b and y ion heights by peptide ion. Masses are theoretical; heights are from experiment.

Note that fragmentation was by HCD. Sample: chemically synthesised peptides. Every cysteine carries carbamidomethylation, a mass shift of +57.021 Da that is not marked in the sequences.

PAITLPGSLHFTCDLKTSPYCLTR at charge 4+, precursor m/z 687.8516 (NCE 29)
* m/z:751.698; relInt:999; ion:y19^3
* m/z:169.097; relInt:900; ion:b2
* m/z:1127.043; relInt:469; ion:y19^2
* m/z:809.397; relInt:395; ion:y6
* m/z:997.477; relInt:395; ion:y8
* m/z:282.181; relInt:296; ion:b3
* m/z:896.429; relInt:247; ion:y7
* m/z:619.832; relInt:234; ion:y10^2
* m/z:383.229; relInt:197; ion:b4
* m/z:789.393; relInt:173; ion:y20^3
* m/z:405.202; relInt:136; ion:y6^2
* m/z:881.419; relInt:136; ion:y14^2
* m/z:563.290; relInt:123; ion:y9^2
* m/z:496.313; relInt:111; ion:b5
* m/z:949.948; relInt:111; ion:y15^2
* m/z:860.770; relInt:99; ion:y22^3
* m/z:175.119; relInt:86; ion:y1
* m/z:755.872; relInt:86; ion:b14^2
* m/z:807.884; relInt:86; ion:y13^2
* m/z:823.075; relInt:86; ion:y21^3
* m/z:633.634; relInt:62; ion:y15^3
* m/z:712.345; relInt:62; ion:y5
* m/z:1078.517; relInt:62; ion:y18^2
* m/z:494.285; relInt:49; ion:b10^2
* m/z:549.281; relInt:49; ion:y4
* m/z:884.449; relInt:49; ion:y23^3
* m/z:1125.572; relInt:49; ion:y9
* m/z:448.718; relInt:37; ion:y7^2
* m/z:671.329; relInt:37; ion:y16^3
* m/z:719.347; relInt:37; ion:y18^3
* m/z:757.361; relInt:37; ion:y12^2
* m/z:812.414; relInt:37; ion:b15^2
* m/z:1183.585; relInt:37; ion:y20^2
* m/z:276.167; relInt:25; ion:y2
* m/z:389.251; relInt:25; ion:y3
* m/z:567.819; relInt:25; ion:b11^2
* m/z:618.326; relInt:25; ion:b17^3
* m/z:677.345; relInt:25; ion:y11^2
* m/z:700.340; relInt:25; ion:y17^3
* m/z:737.419; relInt:25; ion:b8
* m/z:876.461; relInt:25; ion:b16^2
* m/z:1006.490; relInt:25; ion:y16^2
* m/z:1234.109; relInt:25; ion:y21^2
* m/z:647.336; relInt:12; ion:b18^3
* m/z:650.387; relInt:12; ion:b7
* m/z:1238.656; relInt:12; ion:y10

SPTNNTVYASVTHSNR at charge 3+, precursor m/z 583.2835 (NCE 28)
* m/z:614.300; relInt:999; ion:y5
* m/z:782.379; relInt:647; ion:y14^2
* m/z:513.253; relInt:633; ion:y4
* m/z:1034.501; relInt:633; ion:y9
* m/z:517.754; relInt:619; ion:y9^2
* m/z:800.401; relInt:563; ion:y7
* m/z:731.855; relInt:507; ion:y13^2
* m/z:871.438; relInt:464; ion:y8
* m/z:567.289; relInt:408; ion:y10^2
* m/z:185.092; relInt:394; ion:b2
* m/z:376.194; relInt:366; ion:y3
* m/z:617.812; relInt:366; ion:y11^2
* m/z:674.834; relInt:366; ion:y12^2
* m/z:307.654; relInt:324; ion:y5^2
* m/z:400.704; relInt:267; ion:y7^2
* m/z:713.369; relInt:253; ion:y6
* m/z:257.130; relInt:239; ion:y4^2
* m/z:436.223; relInt:239; ion:y8^2
* m/z:714.342; relInt:239; ion:b7
* m/z:357.188; relInt:141; ion:y6^2
* m/z:514.226; relInt:141; ion:b5
* m/z:175.119; relInt:127; ion:y1
* m/z:1133.570; relInt:127; ion:y10
* m/z:286.140; relInt:113; ion:b3
* m/z:400.183; relInt:84; ion:b4
* m/z:289.162; relInt:56; ion:y2
* m/z:787.366; relInt:56; ion:b15^2
* m/z:830.906; relInt:56; ion:y15^2
* m/z:877.405; relInt:56; ion:b8
* m/z:948.442; relInt:56; ion:b9
* m/z:1234.617; relInt:56; ion:y11
* m/z:145.085; relInt:14; ion:y2^2

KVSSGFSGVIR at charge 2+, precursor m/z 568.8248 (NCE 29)
* m/z:909.479; relInt:999; ion:y9
* m/z:1008.547; relInt:330; ion:y10
* m/z:822.447; relInt:140; ion:y8
* m/z:735.415; relInt:100; ion:y7
* m/z:228.171; relInt:90; ion:b2
* m/z:175.119; relInt:60; ion:y1
* m/z:531.325; relInt:50; ion:y5
* m/z:678.393; relInt:40; ion:y6
* m/z:315.203; relInt:30; ion:b3
* m/z:849.446; relInt:20; ion:b9
* m/z:962.531; relInt:20; ion:b10
* m/z:444.293; relInt:10; ion:y4

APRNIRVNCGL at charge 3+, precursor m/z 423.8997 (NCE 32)
* m/z:569.799; relInt:999; ion:b10^2
* m/z:461.272; relInt:772; ion:b8^2
* m/z:132.102; relInt:295; ion:y1
* m/z:541.288; relInt:250; ion:b9^2
* m/z:354.717; relInt:136; ion:b6^2
* m/z:189.123; relInt:102; ion:y2
* m/z:404.251; relInt:68; ion:b7^2
* m/z:439.241; relInt:34; ion:b4
* m/z:349.154; relInt:23; ion:y3
* m/z:552.325; relInt:11; ion:b5
* m/z:599.827; relInt:11; ion:y10^2

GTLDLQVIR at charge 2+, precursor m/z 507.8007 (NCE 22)
* m/z:743.441; relInt:999; ion:y6
* m/z:428.766; relInt:679; ion:y7^2
* m/z:515.330; relInt:559; ion:y4
* m/z:856.525; relInt:450; ion:y7
* m/z:628.414; relInt:440; ion:y5
* m/z:387.271; relInt:280; ion:y3
* m/z:159.076; relInt:270; ion:b2
* m/z:288.203; relInt:220; ion:y2
* m/z:387.187; relInt:220; ion:b4
* m/z:175.119; relInt:210; ion:y1
* m/z:500.271; relInt:160; ion:b5
* m/z:727.398; relInt:90; ion:b7
* m/z:272.160; relInt:60; ion:b3
* m/z:840.483; relInt:60; ion:b8
* m/z:479.290; relInt:50; ion:y8^2
* m/z:314.711; relInt:40; ion:y5^2
* m/z:372.224; relInt:10; ion:y6^2

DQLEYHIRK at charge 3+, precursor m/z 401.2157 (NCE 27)
* m/z:358.714; relInt:999; ion:y5^2
* m/z:277.182; relInt:755; ion:y4^2
* m/z:553.357; relInt:701; ion:y4
* m/z:416.298; relInt:691; ion:y3
* m/z:423.235; relInt:680; ion:y6^2
* m/z:716.420; relInt:648; ion:y5
* m/z:479.777; relInt:627; ion:y7^2
* m/z:244.093; relInt:393; ion:b2
* m/z:303.214; relInt:298; ion:y2
* m/z:845.463; relInt:255; ion:y6
* m/z:147.113; relInt:74; ion:y1
* m/z:208.653; relInt:21; ion:y3^2
* m/z:152.111; relInt:11; ion:y2^2